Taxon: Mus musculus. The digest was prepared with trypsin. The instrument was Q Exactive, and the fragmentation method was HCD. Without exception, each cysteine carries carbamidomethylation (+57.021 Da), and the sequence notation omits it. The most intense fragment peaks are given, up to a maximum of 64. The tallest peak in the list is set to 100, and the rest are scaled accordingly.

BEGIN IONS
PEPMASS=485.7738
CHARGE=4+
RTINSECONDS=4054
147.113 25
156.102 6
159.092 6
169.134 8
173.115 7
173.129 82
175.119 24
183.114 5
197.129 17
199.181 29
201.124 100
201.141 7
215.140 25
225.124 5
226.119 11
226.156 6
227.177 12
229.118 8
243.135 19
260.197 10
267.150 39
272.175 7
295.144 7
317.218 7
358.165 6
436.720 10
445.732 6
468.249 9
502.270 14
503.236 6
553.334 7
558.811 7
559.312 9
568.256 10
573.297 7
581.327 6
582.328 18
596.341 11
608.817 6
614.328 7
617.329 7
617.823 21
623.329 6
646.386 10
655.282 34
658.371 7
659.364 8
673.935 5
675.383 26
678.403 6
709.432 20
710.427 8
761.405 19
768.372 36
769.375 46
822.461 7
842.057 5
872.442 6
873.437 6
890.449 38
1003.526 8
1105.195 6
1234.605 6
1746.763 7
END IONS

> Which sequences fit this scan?
* DIKPQLELIEDEEKLK | 99%

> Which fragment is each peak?
y1 147.113, y2 260.197, y4^3+ 173.115, y5 646.386, y6 761.405, y7 890.449, y7^2+ 445.732, y8 1003.526, y8^2+ 502.270, y9^2+ 558.811, y10^2+ 623.329, b2 229.118, b5 582.328, y7-H2O 872.442, y7-H2O^2+ 436.720, y10-H2O^2+ 614.328, b10-H2O^2+ 581.327, b13-NH3^2+ 768.372, a2 201.124, int. PQLE 468.249, y9^2+ isotope 559.312

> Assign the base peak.
mz=201.124; ion=a2; description=the first 2 residues (DI), charge 1+, minus CO

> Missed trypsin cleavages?
Missed sites: 1, after K14.